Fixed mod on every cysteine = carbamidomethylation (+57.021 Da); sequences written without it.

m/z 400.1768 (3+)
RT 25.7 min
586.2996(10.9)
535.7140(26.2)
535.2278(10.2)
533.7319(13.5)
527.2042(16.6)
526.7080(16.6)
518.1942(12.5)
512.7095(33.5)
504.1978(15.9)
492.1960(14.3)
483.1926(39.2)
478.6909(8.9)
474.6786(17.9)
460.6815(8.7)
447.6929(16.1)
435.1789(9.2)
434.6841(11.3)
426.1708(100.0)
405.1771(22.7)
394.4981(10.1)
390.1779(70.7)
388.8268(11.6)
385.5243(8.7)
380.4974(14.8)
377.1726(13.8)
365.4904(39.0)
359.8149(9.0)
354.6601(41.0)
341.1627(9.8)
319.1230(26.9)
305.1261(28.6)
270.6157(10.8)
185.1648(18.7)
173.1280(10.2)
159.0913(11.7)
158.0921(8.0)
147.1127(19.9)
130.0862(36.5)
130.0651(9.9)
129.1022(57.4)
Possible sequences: unassigned
Neutral mass: 1197.509 Da

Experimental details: Derived from Salmo salar. Sample details: material: blood serum. Enzyme: trypsin. Tandem mass spectra were obtained on Q Exactive by means of HCD fragmentation.